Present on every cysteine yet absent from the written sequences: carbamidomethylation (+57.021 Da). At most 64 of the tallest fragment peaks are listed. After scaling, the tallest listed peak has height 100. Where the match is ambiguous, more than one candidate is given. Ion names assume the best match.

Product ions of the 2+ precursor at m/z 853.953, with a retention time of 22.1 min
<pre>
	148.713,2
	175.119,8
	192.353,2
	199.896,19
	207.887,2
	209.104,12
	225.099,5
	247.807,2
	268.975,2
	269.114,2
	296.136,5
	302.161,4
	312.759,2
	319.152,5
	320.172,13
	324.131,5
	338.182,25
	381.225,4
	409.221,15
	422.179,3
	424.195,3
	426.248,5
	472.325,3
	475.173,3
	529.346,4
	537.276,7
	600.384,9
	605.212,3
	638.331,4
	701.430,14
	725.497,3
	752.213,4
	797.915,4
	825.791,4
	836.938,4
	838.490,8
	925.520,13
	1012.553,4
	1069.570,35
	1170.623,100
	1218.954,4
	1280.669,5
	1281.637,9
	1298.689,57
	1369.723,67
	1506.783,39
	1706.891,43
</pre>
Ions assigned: {"y1": 175.119, "internal HA": 209.104, "internal SH": 225.099, "internal SHA": 296.136, "b3-H2O": 320.172, "b3": 338.182, "a4": 381.225, "b4": 409.221, "internal SHAQ": 424.195, "y4": 472.325, "y5": 529.346, "b5": 537.276, "y6": 600.384, "b6": 638.331, "y7": 701.430, "y8": 838.490, "y9": 925.520, "y10": 1012.553, "y11": 1069.570, "y12": 1170.623, "y13-H2O": 1280.669, "y13-NH3": 1281.637, "y13": 1298.689, "y14": 1369.723, "y15": 1506.783, "p": 1706.891}
Possible sequences:
* ISHAQTGSSHTAGAILR (99%)
Modified residues: none
Monoisotopic mass: 1705.8860 Da
Cleavages seen: 13 of 16
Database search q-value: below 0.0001
From protein: Chemotaxis protein CheA (cheA, A0A0B7GWL2)
Position in protein: 315-331
Measured neutral mass: 1705.891 Da

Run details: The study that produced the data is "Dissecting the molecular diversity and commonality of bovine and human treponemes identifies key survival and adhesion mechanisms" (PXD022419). Conditions of this sample: organism: Treponema phagedenis; material: cell pellet. The protease here was trypsin. Instrument: Q Exactive.